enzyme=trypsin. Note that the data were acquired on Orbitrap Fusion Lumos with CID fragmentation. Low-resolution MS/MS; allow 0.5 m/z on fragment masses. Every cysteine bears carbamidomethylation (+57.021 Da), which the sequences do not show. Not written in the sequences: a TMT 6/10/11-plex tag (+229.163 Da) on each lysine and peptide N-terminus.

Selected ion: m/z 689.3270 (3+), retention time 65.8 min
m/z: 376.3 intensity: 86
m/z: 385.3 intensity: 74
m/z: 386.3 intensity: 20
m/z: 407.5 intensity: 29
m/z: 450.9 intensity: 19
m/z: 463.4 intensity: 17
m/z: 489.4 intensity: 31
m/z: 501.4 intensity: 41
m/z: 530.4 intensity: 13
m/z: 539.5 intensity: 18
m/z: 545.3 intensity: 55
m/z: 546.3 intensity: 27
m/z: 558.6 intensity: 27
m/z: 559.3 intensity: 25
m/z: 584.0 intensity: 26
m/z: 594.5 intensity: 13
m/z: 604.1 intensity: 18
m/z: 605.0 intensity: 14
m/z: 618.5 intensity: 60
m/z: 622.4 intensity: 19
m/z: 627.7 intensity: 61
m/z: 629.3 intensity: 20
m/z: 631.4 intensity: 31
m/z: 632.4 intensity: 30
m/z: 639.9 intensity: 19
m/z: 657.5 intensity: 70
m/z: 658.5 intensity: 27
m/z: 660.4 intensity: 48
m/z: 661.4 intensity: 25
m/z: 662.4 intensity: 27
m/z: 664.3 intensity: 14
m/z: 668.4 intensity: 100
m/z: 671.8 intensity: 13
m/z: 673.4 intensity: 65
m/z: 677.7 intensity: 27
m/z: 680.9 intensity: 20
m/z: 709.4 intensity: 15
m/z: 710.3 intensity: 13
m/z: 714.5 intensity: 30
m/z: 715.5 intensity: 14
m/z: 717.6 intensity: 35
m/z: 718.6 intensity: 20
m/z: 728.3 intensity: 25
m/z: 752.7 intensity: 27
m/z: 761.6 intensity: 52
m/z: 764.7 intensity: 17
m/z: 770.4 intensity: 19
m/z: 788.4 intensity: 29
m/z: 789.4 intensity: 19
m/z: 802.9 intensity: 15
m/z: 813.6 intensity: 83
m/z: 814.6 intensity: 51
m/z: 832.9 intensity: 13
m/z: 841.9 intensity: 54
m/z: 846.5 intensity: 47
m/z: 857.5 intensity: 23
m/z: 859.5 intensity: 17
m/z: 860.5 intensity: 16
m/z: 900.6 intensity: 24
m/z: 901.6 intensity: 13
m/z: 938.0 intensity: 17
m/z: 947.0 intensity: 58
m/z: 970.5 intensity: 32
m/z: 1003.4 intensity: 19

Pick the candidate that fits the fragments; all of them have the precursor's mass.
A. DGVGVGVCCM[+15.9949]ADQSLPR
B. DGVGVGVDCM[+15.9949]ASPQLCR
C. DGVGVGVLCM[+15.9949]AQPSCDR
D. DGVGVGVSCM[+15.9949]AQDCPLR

Answer: D, DGVGVGVSCM[+15.9949]AQDCPLR.

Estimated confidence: confident
Peak labels: 385.3 [y3 +PLR]; 545.3 [y4 +C]; 660.4 [y5 +D]; 788.4 [y6 +Q]; 859.5 [y7 +A]; 584.0 [y9^2+ +CM[+15.9949]]; 627.7 [y10^2+ +S]; 501.4 [b3 +DGV]; 657.5 [b5 +GV]; 714.5 [b6 +G]; 813.6 [b7 +V]; 900.6 [b8 +S]; 450.9 [b8^2+]; 639.9 [b11^2+ +CM[+15.9949]A]; 761.6 [b13^2+ +QD]; 770.4 [y6-18]; 530.4 [a4]; 386.3 [y3 isotope]; 658.5 [b5 isotope]; 661.4 [y5 isotope]; 715.5 [b6 isotope]; 789.4 [y6 isotope]; 814.6 [b7 isotope]; 901.6 [b8 isotope]